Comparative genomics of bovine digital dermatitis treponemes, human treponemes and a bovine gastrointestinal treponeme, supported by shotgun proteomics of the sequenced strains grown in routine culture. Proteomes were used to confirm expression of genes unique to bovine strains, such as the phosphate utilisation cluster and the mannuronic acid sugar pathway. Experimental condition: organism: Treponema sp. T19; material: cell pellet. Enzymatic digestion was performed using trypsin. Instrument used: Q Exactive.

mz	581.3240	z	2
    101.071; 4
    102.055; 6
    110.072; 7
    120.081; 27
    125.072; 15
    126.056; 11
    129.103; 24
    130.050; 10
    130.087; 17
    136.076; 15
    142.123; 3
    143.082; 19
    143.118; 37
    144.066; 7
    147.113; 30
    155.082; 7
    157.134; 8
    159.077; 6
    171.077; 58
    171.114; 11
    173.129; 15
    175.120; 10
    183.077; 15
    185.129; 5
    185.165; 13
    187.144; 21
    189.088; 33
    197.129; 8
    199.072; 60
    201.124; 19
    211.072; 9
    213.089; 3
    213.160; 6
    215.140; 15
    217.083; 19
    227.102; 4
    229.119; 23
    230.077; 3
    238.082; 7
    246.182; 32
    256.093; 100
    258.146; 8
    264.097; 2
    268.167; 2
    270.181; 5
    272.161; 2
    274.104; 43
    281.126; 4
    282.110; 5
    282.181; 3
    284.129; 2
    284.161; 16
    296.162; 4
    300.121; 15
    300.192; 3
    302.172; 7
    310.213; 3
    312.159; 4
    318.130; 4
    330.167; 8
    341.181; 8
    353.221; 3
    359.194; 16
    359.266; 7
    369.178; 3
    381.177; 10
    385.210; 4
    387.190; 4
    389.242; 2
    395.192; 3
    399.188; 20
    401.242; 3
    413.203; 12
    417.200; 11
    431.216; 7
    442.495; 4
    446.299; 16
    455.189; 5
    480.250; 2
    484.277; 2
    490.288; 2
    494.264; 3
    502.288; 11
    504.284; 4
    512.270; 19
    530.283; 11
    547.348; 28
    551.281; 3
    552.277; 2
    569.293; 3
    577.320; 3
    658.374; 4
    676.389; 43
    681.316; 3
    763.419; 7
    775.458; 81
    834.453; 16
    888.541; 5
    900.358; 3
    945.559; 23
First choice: N[+0.9840]TGIVETSIVK
Match probability: 99%
Mods: deamidation on N1 | Chemical formula: C50H88N12O19 | Error: +3.9 ppm | Matched intensity: 63% | Bonds covered: 9 of 10 | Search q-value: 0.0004 | From protein: Flagellin (HMPREF9195_00385, A0AA87NND2) | Protein positions: 15-25 | Observed mass: 1160.633 Da
Fragment ions:
102.055	imm(E)
129.103	y_1-H2O
130.087	y_1-NH3
143.118	internal GI-CO
147.113	y_1
159.077	internal TG
171.114	internal GI
173.129	internal SI-CO
185.165	internal IV-CO
189.088	a_2
199.072	b_2-H2O
201.124	internal SI
213.160	internal IV
217.083	b_2
229.119	internal VE
246.182	y_2
256.093	b_3-H2O
270.181	internal GIV
272.161	internal TGI
274.104	b_3
282.181	internal SIV-H2O
284.161	internal TSI-H2O
300.121	internal ETS-H2O
300.192	internal SIV
302.172	internal TSI
312.159	internal VET-H2O
318.130	internal ETS
330.167	internal VET
359.194	a_4
359.266	y_3
369.178	b_4-H2O
387.190	b_4
401.242	internal TSIV
417.200	internal VETS
431.216	internal ETSI
446.299	y_4
547.348	y_5
658.374	y_6-H2O
676.389	y_6
775.458	y_7
888.541	y_8
945.559	y_9